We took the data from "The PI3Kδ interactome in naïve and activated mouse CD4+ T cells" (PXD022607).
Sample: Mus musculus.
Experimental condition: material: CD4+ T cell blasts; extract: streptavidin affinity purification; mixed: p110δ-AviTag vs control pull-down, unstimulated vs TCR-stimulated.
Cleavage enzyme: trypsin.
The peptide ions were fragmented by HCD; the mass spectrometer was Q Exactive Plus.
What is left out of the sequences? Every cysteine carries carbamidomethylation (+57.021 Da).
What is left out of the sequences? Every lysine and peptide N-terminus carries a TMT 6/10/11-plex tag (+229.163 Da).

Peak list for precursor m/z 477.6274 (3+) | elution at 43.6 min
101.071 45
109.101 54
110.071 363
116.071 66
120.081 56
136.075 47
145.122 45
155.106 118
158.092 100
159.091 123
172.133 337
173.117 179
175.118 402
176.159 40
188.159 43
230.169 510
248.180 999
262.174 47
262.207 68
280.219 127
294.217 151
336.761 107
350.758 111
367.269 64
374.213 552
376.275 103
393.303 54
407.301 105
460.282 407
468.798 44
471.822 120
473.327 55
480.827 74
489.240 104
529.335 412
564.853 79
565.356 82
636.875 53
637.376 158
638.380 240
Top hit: KILEN(deam)AQR
P(correct): 0.99
PTMs: deamidation on N5
Molecular formula: C57[13C]8H113N15[15N]2O18
Monoisotopic mass: 1429.8659 Da
Precursor mass error: -3.8 ppm
Share of listed intensity explained: 41%
Protein's organism: Mus musculus
Precursor neutral mass: 1429.860 Da
Stretches of unproven order: none
Peak labels:
101.071 45 imm(Q)
109.101 54 n/a
110.071 363 n/a
116.071 66 n/a
120.081 56 n/a
136.075 47 n/a
145.122 45 n/a
155.106 118 n/a
158.092 100 y1-NH3+
159.091 123 n/a
172.133 337 n/a
173.117 179 n/a
175.118 402 y1+
176.159 40 n/a
188.159 43 n/a
230.169 510 cleaved tag
248.180 999 n/a
262.174 47 n/a
262.207 68 n/a
280.219 127 n/a
294.217 151 b1++
336.761 107 n/a
350.758 111 b2++
367.269 64 n/a
374.213 552 y3+
376.275 103 n/a
393.303 54 n/a
407.301 105 b3++
460.282 407 n/a
468.798 44 n/a
471.822 120 b4++
473.327 55 n/a
480.827 74 n/a
489.240 104 y4+
529.335 412 b5++
564.853 79 b6++
565.356 82 b6++ iso1
636.875 53 n/a
637.376 158 n/a
638.380 240 n/a